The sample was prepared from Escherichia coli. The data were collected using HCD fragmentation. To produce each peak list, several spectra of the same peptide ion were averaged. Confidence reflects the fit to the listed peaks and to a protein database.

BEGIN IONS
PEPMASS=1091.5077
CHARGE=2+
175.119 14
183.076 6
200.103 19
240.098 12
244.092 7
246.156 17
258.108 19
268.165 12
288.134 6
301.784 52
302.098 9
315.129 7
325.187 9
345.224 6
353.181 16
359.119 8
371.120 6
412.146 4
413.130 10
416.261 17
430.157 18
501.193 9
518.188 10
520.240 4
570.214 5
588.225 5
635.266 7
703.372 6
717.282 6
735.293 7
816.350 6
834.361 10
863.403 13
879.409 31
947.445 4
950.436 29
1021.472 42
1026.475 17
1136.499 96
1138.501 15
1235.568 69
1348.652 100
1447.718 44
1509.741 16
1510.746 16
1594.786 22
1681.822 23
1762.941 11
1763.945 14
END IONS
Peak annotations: y1 (175.119); b2-NH3 (183.076); b2 (200.103); internal QD (244.092); y2 (246.156); internal DDA (302.098); b3 (315.129); y3 (345.224); internal QDD (359.119); b4-H2O (412.146); b4-NH3 (413.130); y4 (416.261); b4 (430.157); b5 (501.193); b6-H2O (570.214); b6 (588.225); y7 (703.372); b7-H2O (717.282); b7 (735.293); b8-H2O (816.350); b8 (834.361); y8 (863.403); b9 (947.445); y9 (950.436); y10 (1021.472); y11 (1136.499); y12 (1235.568); y13 (1348.652); y14 (1447.718); y15 (1594.786); y16 (1681.822)
Candidates: {"AQDDASFVLVDASC[Carbamidomethyl]SAEAVAR": "99%"}
Mods: carbamidomethylation on C14
Chemical formula: C90H144N26O35S
Intensity explained: 70%
Bond coverage: 17 of 20
From protein: Uncharacterized protein YahJ (yahJ, P77554)
Protein positions: 420-440